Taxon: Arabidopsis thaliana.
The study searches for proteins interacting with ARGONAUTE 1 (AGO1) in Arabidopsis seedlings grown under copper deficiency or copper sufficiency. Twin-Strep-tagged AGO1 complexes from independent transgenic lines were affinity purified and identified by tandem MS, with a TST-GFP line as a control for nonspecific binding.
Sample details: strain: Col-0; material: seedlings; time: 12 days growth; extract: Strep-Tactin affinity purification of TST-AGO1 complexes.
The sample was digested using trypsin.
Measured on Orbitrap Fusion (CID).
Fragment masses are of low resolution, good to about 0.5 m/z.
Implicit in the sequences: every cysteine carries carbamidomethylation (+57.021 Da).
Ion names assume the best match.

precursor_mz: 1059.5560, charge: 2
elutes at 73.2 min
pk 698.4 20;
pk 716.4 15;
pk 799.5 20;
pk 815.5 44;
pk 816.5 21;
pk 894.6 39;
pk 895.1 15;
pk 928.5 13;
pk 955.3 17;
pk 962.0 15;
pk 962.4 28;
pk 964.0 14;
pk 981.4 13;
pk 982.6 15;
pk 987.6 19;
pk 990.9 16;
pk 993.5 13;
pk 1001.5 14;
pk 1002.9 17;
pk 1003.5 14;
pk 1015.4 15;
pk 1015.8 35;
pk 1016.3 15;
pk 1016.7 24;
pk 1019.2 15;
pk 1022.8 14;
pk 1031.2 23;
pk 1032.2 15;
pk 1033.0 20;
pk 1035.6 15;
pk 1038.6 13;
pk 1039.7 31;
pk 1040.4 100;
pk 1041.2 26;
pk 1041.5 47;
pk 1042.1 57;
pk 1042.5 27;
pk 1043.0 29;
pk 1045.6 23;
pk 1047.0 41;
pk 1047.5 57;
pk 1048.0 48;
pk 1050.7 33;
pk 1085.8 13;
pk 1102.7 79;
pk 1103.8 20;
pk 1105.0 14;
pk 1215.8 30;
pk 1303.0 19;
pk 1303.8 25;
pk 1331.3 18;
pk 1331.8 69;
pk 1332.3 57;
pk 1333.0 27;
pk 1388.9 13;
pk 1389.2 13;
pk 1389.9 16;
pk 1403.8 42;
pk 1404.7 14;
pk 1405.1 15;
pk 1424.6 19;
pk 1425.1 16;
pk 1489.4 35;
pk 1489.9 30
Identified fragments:
1102.7	y10
815.5	y7
1403.8	y13
894.6	y17++
1015.8	y9
1050.7	prec-H2O++
1215.8	y11
1303.8	b13
1103.8	y10 isotope
698.4	b7-NH3
799.5	b8-NH3
1303.0	y12
716.4	y6
1404.7	y13 isotope
928.5	y8
Call: QSDPSSLTSLSSIVQQLEAK, fairly high
Modified residues: none
Formula: C89H152N24O35
Error: +5.8 ppm
Cleavages seen: 9 of 19
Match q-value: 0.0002
Order not fixed by the main ion series: Q1-D3, P4-L7, Q15-K20